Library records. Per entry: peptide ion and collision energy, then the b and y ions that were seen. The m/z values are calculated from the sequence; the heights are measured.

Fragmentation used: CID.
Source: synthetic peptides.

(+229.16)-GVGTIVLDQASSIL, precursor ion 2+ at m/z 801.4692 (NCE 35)
  443.282[33] = b3
  657.413[100] = b5
  733.373[67] = y7
  756.482[83] = b6
  846.457[50] = y8
  869.566[100] = b7
  945.525[33] = y9
  1112.651[17] = b9
  1183.688[17] = b10
  1270.720[33] = b11
  1315.747[17] = y13

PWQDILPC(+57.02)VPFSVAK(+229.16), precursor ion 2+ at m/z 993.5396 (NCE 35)
  284.139[1] = b2
  376.276[2] = y1
  412.198[7] = b3
  447.313[2] = y2
  527.225[16] = b4
  633.413[1] = y4
  640.309[12] = b5
  753.393[25] = b6
  850.446[2] = b7
  851.974[2] = y13²⁺
  877.534[24] = y6
  976.603[3] = y7
  1109.545[8] = b9
  1136.634[2] = y8
  1233.686[100] = y9
  1346.770[19] = y10
  1459.854[2] = y11
  1574.881[2] = y12
  1610.804[1] = b14

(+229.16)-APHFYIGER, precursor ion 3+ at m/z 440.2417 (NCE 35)
  175.119[9] = y1
  268.163[100] = b3²⁺
  301.207[19] = b1
  304.162[1] = y2
  341.697[98] = b4²⁺
  361.183[42] = y3
  392.703[12] = y6²⁺
  398.260[38] = b2
  423.229[39] = b5²⁺
  474.267[85] = y4
  479.771[18] = b6²⁺
  508.282[8] = b7²⁺
  509.759[3] = y8²⁺
  535.319[99] = b3
  572.803[17] = b8²⁺
  637.330[100] = y5
  682.387[4] = b4
  784.399[50] = y6